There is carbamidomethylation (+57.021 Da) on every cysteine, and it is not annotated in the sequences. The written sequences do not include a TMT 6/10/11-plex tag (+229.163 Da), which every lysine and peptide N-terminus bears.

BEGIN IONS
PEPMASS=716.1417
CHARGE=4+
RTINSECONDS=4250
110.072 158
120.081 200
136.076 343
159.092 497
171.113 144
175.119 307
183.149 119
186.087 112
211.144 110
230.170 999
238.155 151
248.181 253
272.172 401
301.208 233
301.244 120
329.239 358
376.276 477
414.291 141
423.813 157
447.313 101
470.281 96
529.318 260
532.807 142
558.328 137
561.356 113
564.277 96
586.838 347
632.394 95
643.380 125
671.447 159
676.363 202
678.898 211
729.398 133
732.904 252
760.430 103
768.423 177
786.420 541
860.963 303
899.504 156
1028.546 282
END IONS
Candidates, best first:
- VPSTDGLELGQALTADRFEAGQK, probability 0.99
Calculated mass: 2860.5336 Da | Mass error: +1.4 ppm | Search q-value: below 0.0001 | Protein: Large ribosomal subunit protein uL3 (rplC, Q31L07) | Protein's organism: Synechococcus elongatus | Order not shown by the fragments: P2-D5, G10-Q11, T14-D16, R17-E19, G21-Q22
Annotated peaks: 120.081 [Imm-F] | 230.170 [whole tag] | 301.244 [a1] | 329.239 [b1] | 376.276 [y1] | 532.807 [y7²⁺] | 561.356 [y3] | 632.394 [y4] | 676.363 [y10²⁺] | 729.398 [b5] | 732.904 [y11²⁺] | 768.423 [y12²⁺] | 786.420 [b6] | 860.963 [y14²⁺] | 899.504 [b7] | 1028.546 [b8]

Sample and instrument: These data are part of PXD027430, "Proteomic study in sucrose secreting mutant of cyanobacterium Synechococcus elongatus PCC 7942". Sampled organism(s): Synechococcus elongatus PCC 7942 = FACHB-805. Protein pellets digested with trypsin in ammonium bicarbonate/trifluoroethanol after TCEP/iodoacetamide; C18 StageTip cleanup; TMT labelling, pooled, SepPak cleanup; nanoLC C18 125 min gradient; Q Exactive HF-X, top-10 HCD. Recorded for this sample: strain: PCC 7942. enzyme=trypsin.